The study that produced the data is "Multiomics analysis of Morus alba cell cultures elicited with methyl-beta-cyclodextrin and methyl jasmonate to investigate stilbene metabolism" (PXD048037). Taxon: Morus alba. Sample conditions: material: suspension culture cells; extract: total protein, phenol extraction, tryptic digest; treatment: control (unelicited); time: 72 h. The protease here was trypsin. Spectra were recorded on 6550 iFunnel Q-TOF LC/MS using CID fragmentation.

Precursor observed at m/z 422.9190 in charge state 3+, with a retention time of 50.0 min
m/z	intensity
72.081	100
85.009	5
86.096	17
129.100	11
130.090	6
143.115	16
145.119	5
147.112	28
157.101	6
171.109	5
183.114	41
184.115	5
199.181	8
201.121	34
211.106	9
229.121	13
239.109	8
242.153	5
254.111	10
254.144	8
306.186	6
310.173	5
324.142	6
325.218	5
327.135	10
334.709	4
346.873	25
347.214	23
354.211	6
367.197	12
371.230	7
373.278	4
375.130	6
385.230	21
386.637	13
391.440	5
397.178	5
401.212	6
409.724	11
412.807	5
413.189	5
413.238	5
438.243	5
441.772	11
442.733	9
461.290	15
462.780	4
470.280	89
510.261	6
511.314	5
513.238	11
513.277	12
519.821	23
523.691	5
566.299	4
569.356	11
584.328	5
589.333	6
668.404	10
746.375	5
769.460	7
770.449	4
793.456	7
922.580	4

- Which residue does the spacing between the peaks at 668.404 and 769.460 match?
  The two peaks differ by 101.056; this matches threonine (T), residue mass 101.048.

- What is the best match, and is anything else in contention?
    EVVGLTGHTLLK	confident

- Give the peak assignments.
  immonium V	72.081
immonium L/I	86.096
y1	147.112
a2	201.121
b2-18	211.106
b2	229.121
b3-18	310.173
y6(2+)	334.709
b4-18	367.197
int VGLT	371.230
y3	373.278
y7(2+)	385.230
y8(2+)	441.772
y9(2+)	470.280
y10-17(2+)	511.314
y10(2+)	519.821
y11(2+)	569.356
y6	668.404
y7	769.460

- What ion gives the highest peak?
  That peak, m/z 72.081, is immonium V: the immonium ion of valine.